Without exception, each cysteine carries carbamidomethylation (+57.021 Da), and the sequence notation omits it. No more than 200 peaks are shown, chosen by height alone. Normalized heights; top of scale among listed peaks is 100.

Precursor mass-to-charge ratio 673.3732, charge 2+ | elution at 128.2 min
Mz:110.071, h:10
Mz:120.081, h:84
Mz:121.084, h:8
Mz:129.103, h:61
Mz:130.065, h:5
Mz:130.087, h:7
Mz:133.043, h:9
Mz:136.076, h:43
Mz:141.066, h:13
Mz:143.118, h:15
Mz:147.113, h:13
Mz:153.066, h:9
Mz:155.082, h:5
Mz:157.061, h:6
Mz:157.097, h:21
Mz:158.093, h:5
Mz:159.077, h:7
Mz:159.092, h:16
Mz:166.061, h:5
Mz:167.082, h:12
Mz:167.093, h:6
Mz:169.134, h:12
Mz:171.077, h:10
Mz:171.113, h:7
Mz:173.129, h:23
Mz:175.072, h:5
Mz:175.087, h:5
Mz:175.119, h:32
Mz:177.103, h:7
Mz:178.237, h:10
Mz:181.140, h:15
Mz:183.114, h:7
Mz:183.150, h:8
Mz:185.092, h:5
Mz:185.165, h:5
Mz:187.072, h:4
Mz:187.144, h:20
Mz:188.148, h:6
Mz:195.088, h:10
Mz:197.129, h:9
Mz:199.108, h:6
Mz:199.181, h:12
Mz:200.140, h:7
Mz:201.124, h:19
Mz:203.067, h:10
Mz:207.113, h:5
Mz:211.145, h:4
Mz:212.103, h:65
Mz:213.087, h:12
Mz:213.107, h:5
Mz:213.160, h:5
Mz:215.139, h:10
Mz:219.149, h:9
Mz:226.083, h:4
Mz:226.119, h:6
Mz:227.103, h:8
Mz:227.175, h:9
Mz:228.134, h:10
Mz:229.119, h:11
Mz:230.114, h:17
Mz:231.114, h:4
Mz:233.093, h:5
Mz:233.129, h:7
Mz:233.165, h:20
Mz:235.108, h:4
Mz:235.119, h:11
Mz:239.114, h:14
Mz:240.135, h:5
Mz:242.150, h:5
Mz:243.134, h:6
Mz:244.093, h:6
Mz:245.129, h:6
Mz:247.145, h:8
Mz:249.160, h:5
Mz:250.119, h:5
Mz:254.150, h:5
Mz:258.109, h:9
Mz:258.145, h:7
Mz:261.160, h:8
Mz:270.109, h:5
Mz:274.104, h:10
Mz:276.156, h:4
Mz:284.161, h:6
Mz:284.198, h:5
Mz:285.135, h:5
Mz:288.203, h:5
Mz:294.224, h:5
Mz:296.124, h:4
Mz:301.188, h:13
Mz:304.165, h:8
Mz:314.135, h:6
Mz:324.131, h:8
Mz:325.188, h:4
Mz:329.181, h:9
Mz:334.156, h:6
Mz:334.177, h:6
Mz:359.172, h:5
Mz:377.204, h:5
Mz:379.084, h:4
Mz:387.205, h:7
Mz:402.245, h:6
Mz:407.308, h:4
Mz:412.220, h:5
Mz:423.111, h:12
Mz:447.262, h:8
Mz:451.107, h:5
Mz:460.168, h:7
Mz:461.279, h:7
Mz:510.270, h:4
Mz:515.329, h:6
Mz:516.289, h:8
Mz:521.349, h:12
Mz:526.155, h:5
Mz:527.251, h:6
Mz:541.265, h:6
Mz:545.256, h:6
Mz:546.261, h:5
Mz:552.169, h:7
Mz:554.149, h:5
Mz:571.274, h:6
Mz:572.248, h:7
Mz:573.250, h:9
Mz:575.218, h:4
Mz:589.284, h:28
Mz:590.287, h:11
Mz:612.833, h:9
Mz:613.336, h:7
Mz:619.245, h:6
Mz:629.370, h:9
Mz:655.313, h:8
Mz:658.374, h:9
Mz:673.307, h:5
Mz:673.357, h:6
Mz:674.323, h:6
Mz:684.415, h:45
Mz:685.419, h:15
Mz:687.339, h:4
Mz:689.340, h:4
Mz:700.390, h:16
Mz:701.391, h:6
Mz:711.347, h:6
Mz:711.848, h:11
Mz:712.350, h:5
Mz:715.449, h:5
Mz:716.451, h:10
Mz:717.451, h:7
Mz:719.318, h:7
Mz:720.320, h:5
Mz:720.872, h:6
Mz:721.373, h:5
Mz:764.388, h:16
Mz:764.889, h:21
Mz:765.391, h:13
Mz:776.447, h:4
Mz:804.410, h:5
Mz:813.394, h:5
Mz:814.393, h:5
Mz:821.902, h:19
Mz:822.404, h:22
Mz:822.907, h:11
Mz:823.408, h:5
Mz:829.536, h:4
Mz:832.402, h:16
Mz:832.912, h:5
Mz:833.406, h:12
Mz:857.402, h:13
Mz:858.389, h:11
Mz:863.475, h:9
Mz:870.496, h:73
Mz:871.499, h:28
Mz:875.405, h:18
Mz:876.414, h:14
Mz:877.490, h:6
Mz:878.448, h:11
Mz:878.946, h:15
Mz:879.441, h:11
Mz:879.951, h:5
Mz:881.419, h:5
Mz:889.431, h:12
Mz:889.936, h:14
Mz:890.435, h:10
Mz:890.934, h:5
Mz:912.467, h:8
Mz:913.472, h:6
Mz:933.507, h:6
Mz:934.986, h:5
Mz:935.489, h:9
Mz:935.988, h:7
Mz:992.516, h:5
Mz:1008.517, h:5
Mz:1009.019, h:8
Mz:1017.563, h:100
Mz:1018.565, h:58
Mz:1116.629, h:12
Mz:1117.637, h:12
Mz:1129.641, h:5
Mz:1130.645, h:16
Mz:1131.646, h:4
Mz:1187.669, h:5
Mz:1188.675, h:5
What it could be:
* GTAVFWYNLLR(+6.02) (0.99)
Modified residues: a heavy SILAC label on R11 | Chemical formula: C59[13C]6H94N16O15 | Calculated monoisotopic mass: 1344.7286 Da | Precursor error: +2.4 ppm | Protein match: Prolyl 4-hydroxylase subunit alpha-2 (P4HA2, O15460) | Measured neutral mass: 1344.732 Da
What each peak is: imm. F at 120.081 | imm. F 13C at 121.084 | imm. Y at 136.076 | b2-18 at 141.066 | b2 at 159.077 | imm. W at 159.092 | y1 at 181.140 | b3-18 at 212.103 | b3-18 13C at 213.107 | b3 at 230.114 | b3 13C at 231.114 | y2 at 294.224 | a4 at 301.188 | b4 at 329.181 | y3 at 407.308 | y4 at 521.349 | y5 at 684.415 | y5 13C at 685.419 | y6 at 870.496 | y6 13C at 871.499 | y7 at 1017.563 | y7 13C at 1018.565 | y8 at 1116.629 | y8 13C at 1117.637 | y9 at 1187.669 | y9 13C at 1188.675

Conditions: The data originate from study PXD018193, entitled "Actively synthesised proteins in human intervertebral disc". The origin of the sample is Homo sapiens. Protease: trypsin. Which instrument and fragmentation? Orbitrap Fusion Lumos and HCD.